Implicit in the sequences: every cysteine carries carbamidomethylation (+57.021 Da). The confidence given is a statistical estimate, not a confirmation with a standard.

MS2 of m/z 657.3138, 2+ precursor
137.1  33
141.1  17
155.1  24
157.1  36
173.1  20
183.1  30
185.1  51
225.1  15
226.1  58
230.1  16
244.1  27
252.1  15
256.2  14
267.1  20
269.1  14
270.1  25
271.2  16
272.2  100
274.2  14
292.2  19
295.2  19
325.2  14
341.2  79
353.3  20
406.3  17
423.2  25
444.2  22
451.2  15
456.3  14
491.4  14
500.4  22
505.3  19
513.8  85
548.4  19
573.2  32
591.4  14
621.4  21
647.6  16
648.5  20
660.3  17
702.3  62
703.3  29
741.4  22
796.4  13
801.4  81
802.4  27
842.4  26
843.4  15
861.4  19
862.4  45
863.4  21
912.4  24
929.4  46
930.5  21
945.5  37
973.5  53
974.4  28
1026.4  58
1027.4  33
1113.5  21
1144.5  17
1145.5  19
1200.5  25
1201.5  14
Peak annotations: 173.1 [a2], 183.1 [b2-H2O], 185.1 [y1], 270.1 [b3-H2O], 272.2 [y2], 444.2 [y4], 513.8 [y9^2], 573.2 [y5], 648.5 [precursor-H2O^2], 702.3 [y6], 703.3 [y6+i], 741.4 [b7], 801.4 [y7], 802.4 [y7+i], 842.4 [a8], 912.4 [y8-NH3], 929.4 [y8], 930.5 [y8+i], 1026.4 [y9], 1027.4 [y9+i], 1113.5 [y10], 1200.5 [y11], 1201.5 [y11+i]
Leading candidate: ISSPQVEEGDSR[Label:13C(6)15N(4)]
Posterior probability: 0.99
Modifications: a heavy SILAC label on R12
Molecular formula: C46[13C]6H86N12[15N]4O23
Theoretical neutral mass: 1312.6134 Da
Error: -0.3 ppm
Cleavages seen: 10 of 11
Source protein: Wee1-like protein kinase (WEE1, P30291)
Protein positions: 470-481
Species: Homo sapiens
Observed mass: 1312.613 Da

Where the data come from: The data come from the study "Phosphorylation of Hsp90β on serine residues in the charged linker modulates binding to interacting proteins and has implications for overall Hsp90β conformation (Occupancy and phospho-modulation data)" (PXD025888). Organism(s): Homo sapiens. Run on Orbitrap Fusion. The fragment scans are low resolution (about ±0.5 m/z).